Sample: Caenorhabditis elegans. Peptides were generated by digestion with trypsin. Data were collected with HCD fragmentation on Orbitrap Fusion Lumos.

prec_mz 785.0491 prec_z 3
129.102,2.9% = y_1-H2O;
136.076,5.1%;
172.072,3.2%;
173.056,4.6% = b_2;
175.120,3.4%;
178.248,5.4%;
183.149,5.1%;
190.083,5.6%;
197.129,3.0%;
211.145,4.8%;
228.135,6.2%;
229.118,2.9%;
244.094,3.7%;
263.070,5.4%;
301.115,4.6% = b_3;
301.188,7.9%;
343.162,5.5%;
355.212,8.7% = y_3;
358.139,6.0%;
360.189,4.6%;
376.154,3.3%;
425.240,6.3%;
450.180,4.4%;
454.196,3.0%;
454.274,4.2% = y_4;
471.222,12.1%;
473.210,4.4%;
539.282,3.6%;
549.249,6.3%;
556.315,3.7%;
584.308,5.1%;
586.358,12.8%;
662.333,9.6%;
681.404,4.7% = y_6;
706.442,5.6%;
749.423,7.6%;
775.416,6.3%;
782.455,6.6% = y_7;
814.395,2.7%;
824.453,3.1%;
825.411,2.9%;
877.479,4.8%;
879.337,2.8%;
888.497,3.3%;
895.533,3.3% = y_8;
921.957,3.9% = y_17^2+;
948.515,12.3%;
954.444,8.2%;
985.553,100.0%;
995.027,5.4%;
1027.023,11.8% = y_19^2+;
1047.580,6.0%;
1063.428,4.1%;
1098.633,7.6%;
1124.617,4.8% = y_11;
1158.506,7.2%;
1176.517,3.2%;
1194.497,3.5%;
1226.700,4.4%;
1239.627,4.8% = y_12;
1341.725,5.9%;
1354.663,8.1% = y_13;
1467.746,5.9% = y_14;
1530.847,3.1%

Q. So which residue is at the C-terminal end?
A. K (lysine).

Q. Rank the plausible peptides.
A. {"DGQPLN(deam)M(ox)ILDDGGDLTNLVHAK": "95%"}

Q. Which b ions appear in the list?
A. b2 and b3.